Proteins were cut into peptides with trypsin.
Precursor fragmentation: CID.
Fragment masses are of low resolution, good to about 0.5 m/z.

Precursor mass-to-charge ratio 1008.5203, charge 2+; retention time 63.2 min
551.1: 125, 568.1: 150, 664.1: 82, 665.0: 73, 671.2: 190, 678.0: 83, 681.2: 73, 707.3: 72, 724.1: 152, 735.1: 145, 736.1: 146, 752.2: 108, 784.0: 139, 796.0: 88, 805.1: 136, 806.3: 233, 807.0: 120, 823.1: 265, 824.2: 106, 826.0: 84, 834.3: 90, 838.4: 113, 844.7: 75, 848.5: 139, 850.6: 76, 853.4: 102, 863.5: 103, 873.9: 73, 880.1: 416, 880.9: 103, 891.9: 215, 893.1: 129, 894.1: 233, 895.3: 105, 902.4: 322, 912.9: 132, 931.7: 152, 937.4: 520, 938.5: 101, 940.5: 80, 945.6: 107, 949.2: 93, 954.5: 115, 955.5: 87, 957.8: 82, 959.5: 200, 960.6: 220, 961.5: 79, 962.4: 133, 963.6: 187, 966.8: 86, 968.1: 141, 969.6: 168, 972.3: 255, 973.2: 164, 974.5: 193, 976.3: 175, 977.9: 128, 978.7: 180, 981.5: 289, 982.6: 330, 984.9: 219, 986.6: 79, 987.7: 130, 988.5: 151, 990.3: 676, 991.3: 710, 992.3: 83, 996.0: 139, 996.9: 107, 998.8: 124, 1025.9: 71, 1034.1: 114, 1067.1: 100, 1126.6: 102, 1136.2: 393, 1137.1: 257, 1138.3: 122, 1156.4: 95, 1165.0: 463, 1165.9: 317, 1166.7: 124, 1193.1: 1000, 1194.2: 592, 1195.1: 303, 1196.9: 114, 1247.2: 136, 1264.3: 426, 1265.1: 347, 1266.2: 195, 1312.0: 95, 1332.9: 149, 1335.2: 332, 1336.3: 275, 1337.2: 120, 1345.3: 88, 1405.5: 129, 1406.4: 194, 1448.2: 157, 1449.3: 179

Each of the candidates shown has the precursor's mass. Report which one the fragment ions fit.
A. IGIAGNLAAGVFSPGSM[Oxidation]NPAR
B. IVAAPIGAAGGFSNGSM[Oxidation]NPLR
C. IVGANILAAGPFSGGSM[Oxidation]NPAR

C = IVGANILAAGPFSGGSM[Oxidation]NPAR.

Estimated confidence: 99%
Peak annotations: 1193.1: y(12)+, 1194.2: y(12)+ 13C, 1264.3: y(13)+, 880.1: b(10)+, 1136.2: y(11)+, 1265.1: y(13)+ 13C, 1335.2: y(14)+, 902.4: y(19)++, 1336.3: y(14)+ 13C, 823.1: b(9)+, 1137.1: y(11)+ 13C, 891.9: y(9)+, 735.1: b(8)-NH3+, 805.1: y(8)+, 1247.2: y(13)-NH3+, 893.1: y(9)+ 13C, 752.2: b(8)+, 824.2: b(9)+ 13C, 880.9: b(10)+ 13C, 664.1: b(7)-NH3+, 681.2: b(7)+